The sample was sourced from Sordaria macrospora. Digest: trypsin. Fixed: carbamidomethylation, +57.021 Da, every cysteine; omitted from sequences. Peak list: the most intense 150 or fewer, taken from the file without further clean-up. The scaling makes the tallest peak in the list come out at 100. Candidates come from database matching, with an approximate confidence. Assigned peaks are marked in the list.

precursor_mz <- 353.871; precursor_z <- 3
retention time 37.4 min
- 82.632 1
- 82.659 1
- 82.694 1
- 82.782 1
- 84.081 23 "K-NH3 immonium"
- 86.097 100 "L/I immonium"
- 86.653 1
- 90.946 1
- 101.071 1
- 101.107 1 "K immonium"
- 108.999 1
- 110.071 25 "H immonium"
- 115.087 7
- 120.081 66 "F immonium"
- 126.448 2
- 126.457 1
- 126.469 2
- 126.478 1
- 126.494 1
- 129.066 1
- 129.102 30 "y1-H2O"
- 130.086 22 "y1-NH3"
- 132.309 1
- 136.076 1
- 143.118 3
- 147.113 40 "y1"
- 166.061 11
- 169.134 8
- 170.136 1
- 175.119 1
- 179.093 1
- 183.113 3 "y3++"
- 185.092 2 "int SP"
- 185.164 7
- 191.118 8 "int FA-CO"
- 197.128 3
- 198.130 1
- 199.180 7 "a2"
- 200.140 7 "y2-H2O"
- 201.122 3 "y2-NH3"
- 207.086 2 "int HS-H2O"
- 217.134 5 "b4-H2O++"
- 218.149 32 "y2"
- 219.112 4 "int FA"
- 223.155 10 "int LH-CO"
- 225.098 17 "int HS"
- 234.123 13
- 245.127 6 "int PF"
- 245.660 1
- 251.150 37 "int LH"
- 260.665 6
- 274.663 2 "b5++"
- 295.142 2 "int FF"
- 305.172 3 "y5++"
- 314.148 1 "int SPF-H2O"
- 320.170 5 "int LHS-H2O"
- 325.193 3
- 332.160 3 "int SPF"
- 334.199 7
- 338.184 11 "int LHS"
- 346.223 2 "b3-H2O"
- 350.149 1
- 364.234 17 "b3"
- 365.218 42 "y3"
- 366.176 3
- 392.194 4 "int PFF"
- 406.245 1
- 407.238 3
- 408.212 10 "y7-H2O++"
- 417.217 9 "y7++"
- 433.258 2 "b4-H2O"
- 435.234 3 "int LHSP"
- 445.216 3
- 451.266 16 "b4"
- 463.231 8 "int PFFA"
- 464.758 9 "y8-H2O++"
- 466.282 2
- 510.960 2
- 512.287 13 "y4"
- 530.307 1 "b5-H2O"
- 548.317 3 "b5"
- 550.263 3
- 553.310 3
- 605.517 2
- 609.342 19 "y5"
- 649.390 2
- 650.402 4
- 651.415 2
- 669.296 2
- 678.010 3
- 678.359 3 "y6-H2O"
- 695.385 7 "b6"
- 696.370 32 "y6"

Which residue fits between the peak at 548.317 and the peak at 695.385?
A residue mass of 147.068, that of phenylalanine (F), matches the observed gap of 147.068.

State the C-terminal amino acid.
Lysine (K)

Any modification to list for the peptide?
No modifications to list.

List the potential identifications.
1. LLHSPFFAK, probability 99%

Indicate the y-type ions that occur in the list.
y1, y2, y3, y4, y5, y6 and y7.